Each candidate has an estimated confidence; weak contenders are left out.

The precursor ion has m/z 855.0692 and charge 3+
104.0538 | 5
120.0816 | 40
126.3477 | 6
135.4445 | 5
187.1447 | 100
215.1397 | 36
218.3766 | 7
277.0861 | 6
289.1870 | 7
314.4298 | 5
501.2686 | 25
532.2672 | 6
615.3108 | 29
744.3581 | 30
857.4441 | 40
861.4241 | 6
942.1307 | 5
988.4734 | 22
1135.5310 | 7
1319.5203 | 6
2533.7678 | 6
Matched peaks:
m/z 104.0538: Imm-M
m/z 120.0816: Imm-F
m/z 187.1447: a2+
m/z 215.1397: b2+
m/z 277.0861: M[Oxidation]E internal
m/z 289.1870: y3+
m/z 501.2686: y5+
m/z 532.2672: b5+
m/z 615.3108: y6+
m/z 744.3581: y7+
m/z 857.4441: y8+
m/z 861.4241: b8-H2O+
m/z 988.4734: y9+
m/z 1135.5310: y10+
ID: TITDTLFSTAM[Oxidation]ETFMLENPDAAK
ID confidence: fairly confident
Modifications: oxidation on M11 | Chemical formula: C111H175N25O40S2 | Share of listed intensity explained: 90% | Bonds covered: 9 of 22 | Protein match: DNA gyrase subunit B (gyrB, P05652) | Residues: 351-373 | Protein's organism: Bacillus subtilis | Residues the ladder does not order: T1-I2, T3-T5, L6-T13, P19-D20, A21-K23

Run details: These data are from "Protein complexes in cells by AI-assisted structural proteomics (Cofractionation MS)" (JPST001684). Biological source: Bacillus subtilis subsp. subtilis str. 168. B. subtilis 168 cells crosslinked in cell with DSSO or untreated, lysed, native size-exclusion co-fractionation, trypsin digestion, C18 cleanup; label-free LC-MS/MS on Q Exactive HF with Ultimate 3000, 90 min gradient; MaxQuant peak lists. Sample conditions: strain: 168. The proteins were cleaved with trypsin.